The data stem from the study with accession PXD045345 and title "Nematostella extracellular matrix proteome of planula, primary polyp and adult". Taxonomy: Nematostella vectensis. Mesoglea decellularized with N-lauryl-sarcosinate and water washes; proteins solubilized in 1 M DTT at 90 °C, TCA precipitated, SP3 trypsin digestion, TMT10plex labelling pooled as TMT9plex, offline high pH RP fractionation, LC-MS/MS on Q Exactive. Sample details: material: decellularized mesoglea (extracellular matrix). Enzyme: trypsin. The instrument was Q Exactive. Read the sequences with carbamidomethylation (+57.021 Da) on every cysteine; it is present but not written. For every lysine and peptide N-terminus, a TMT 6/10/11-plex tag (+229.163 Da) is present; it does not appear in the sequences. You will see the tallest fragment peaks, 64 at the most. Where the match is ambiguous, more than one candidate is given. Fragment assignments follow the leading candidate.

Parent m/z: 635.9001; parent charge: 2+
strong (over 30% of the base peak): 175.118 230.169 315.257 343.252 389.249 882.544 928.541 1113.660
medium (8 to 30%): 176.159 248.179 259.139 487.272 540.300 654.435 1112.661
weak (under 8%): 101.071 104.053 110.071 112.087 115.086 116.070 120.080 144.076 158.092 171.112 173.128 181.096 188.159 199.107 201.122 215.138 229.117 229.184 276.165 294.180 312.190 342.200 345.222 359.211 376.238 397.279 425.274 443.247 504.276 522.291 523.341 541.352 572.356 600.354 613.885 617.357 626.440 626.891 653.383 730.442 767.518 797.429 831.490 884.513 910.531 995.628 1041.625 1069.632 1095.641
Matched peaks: 230.17: whole tag; 928.54: y8+; 343.25: b1+; 389.25: y3+; 315.26: a1+; 882.54: b6+; 175.12: y1+; 654.44: b4+; 259.14: y2-NH3+; 540.30: internal PTLLD; 541.35: b3+; 158.09: y1-NH3+; 767.52: b5+; 831.49: y7+; 276.17: y2+; 312.19: internal PTL; 910.53: y8-H2O+; 626.89: p-H2O++; 199.11: internal PT; 294.18: internal PTL-H2O; 504.28: y4+; 181.10: internal PT-H2O; 112.09: R-NH3 immonium; 229.12: internal LD; 617.36: y5+; 215.14: internal TL; 995.63: b7+; 730.44: y6+; 425.27: internal PTLL; 342.20: internal LLD; 201.12: internal LD-CO; 626.44: a4+; 653.38: internal PTLLDI; 171.11: internal PT-CO; 443.25: internal TLLD; 523.34: b3-H2O+
Call: LPTLLDITR
Confidence: near certain
Elemental formula: C55[13C]4H104N13[15N]O16
Theoretical neutral mass: 1269.7859 Da
Precursor error: -0.2 ppm
Matched intensity: 76%
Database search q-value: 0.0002
Organism: Nematostella vectensis
Residues the ladder does not order: none